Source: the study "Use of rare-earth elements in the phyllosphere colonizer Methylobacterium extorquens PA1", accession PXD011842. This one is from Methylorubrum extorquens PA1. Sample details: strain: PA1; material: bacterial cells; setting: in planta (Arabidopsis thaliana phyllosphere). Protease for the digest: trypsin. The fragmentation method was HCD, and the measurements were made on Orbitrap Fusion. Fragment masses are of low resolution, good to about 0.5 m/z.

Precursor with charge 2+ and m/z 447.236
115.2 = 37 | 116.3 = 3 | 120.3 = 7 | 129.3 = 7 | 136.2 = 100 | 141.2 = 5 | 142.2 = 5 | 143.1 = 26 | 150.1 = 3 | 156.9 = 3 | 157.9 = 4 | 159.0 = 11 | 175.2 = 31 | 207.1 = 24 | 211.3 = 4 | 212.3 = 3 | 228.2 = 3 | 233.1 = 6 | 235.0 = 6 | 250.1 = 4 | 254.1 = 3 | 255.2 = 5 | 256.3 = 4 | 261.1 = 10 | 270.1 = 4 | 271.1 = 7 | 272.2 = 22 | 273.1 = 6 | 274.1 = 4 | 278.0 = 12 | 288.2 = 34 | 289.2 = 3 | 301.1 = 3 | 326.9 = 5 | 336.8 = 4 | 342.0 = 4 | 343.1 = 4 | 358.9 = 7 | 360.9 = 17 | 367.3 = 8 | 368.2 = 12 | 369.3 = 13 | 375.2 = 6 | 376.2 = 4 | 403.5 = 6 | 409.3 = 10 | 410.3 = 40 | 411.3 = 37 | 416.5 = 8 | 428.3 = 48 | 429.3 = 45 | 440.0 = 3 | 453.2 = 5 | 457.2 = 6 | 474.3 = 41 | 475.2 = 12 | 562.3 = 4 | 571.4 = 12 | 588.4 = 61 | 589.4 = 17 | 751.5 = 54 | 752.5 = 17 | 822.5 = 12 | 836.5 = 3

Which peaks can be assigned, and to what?
115.2 (a2), 136.2 (imm(Y)), 143.1 (b2), 159.0 (imm(W)), 175.2 (y1), 288.2 (y2), 457.2 (y3-NH3), 474.3 (y3), 475.2 (y3 M+1), 588.4 (y4), 589.4 (y4 M+1), 751.5 (y5), 752.5 (y5 M+1), 822.5 (y6)

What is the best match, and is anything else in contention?
AAYNWIR
Probability: 99%
Could also be: nothing close